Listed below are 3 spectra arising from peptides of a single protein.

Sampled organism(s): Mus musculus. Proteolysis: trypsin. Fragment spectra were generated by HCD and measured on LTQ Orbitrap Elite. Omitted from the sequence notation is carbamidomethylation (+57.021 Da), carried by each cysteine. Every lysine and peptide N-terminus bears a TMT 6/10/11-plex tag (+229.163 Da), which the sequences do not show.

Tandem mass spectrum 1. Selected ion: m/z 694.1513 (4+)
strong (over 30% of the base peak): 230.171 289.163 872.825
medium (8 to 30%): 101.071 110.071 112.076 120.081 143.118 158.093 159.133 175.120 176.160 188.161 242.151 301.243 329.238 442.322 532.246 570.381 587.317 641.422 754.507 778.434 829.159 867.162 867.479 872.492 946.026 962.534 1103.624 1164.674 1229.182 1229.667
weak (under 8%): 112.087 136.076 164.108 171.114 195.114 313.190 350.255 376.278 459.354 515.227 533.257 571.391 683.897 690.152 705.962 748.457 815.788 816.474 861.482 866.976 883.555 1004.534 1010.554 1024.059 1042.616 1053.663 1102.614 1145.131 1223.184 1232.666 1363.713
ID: VLQALEGLKMVEKDQDGGR, 99%
Fragment annotation: y1 at 175.120 | y3 at 289.163 | y5 at 532.246 | y7 at 1004.534 | y9 at 1232.666 | y13 2+ at 946.026 | y14 2+ at 1010.554 | y16 2+ at 1102.614 | y18 2+ at 1223.184 | y18 3+ at 815.788 | b1 at 329.238 | b2 at 442.322 | b3 at 570.381 | b4 at 641.422 | b5 at 754.507 | b6 at 883.555 | b8 at 1053.663 | b9 2+ at 705.962 | b16 3+ at 829.159 | b18 3+ at 867.162 | y1-NH3 at 158.093 | y5-NH3 at 515.227 | a1 at 301.243 | int GL-CO at 143.118 | int GL at 171.114 | int LQ at 242.151 | int LQA at 313.190 | imm Q at 101.071 | imm R-NH3 at 112.087 | whole tag at 230.171

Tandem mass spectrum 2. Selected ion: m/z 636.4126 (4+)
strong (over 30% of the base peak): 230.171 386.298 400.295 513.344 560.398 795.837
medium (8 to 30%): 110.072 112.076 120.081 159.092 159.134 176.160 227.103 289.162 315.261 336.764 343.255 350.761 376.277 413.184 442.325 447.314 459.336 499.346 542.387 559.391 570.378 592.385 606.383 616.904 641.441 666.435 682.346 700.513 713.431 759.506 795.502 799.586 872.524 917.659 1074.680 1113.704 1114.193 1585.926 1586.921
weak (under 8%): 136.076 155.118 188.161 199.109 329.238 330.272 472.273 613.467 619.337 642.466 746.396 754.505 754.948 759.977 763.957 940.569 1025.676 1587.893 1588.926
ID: LKVPEWVDTVKLAK, 99%
Fragment annotation: y1 at 376.277 | y2 at 447.314 | y3 at 560.398 | y4 at 917.659 | y4 2+ at 459.336 | y6 2+ at 559.391 | y7 2+ at 616.904 | y8 2+ at 666.435 | y11 2+ at 872.524 | b1 at 343.255 | b2 at 700.513 | b2 2+ at 350.761 | b3 at 799.586 | b3 2+ at 400.295 | b5 at 1025.676 | b5 2+ at 513.344 | b6 2+ at 606.383 | b8 2+ at 713.431 | b9 2+ at 763.957 | y3-H2O at 542.387 | b9-H2O 2+ at 754.948 | a1 at 315.261 | int PEW at 413.184 | imm W at 159.092 | whole tag at 230.171

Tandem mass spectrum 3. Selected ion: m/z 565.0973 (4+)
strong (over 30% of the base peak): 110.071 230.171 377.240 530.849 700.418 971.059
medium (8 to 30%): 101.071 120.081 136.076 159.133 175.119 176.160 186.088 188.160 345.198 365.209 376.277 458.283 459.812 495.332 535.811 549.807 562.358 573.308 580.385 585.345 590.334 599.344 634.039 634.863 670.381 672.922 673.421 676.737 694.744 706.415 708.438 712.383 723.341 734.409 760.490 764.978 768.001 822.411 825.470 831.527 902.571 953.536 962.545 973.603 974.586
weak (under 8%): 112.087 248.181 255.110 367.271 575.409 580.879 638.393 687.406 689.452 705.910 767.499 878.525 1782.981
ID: DLDRIAGQVAAANKK, 99%
Fragment annotation: y1 at 376.277 | y2 2+ at 367.271 | y4 2+ at 459.812 | y5 2+ at 495.332 | y6 2+ at 530.849 | y7 2+ at 580.385 | y9 2+ at 672.922 | y10 2+ at 708.438 | y11 2+ at 764.978 | y12 3+ at 562.358 | y14 3+ at 638.393 | b1 at 345.198 | b2 at 458.283 | b3 at 573.308 | b4 2+ at 365.209 | b8 2+ at 549.807 | b9 2+ at 599.344 | b10 2+ at 634.863 | b11 2+ at 670.381 | b12 2+ at 705.910 | b4-NH3 at 712.383 | b5-NH3 at 825.470 | b7-NH3 at 953.536 | b9-H2O 2+ at 590.334 | imm Q at 101.071 | imm R-NH3 at 112.087 | whole tag at 230.171 | y9 2+ isotope at 673.421 | b12 2+ isotope at 706.415

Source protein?
Small ribosomal subunit protein eS19 (Rps19, Q9CZX8).

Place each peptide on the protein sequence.
LKVPEWVDTVKLAK (28-41), VLQALEGLKMVEKDQDGGR (103-121), DLDRIAGQVAAANKK (130-144).

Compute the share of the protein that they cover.
Covered: 48 of 145 residues = 33%.